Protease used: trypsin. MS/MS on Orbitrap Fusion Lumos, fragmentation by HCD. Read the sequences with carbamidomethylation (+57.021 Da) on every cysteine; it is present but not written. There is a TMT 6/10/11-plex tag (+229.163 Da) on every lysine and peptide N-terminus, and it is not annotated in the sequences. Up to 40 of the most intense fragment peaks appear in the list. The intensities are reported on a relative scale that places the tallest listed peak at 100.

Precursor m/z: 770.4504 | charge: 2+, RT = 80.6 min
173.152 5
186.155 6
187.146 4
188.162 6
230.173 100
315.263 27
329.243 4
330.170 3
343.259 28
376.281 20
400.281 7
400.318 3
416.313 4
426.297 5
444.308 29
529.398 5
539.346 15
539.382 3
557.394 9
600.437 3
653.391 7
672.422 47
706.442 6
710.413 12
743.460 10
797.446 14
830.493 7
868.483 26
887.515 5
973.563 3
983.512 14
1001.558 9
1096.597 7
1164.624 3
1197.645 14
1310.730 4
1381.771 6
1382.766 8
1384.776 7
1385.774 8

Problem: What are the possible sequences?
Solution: {"ITIDASGNYK": "very high"}

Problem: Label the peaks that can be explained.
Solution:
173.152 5 n/a
186.155 6 n/a
187.146 4 n/a
188.162 6 n/a
230.173 100 tag ion
315.263 27 a1
329.243 4 n/a
330.170 3 TID internal
343.259 28 b1
376.281 20 y1
400.281 7 n/a
400.318 3 n/a
416.313 4 a2
426.297 5 b2-H2O
444.308 29 b2
529.398 5 a3
539.346 15 y2
539.382 3 b3-H2O
557.394 9 b3
600.437 3 n/a
653.391 7 y3
672.422 47 b4
706.442 6 n/a
710.413 12 y4
743.460 10 b5
797.446 14 y5
830.493 7 b6
868.483 26 y6
887.515 5 b7
973.563 3 a8
983.512 14 y7
1001.558 9 b8
1096.597 7 y8
1164.624 3 b9
1197.645 14 y9
1310.730 4 n/a
1381.771 6 n/a
1382.766 8 n/a
1384.776 7 n/a
1385.774 8 n/a

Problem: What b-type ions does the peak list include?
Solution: b1, b2, b3, b4, b5, b6, b7, b8 and b9.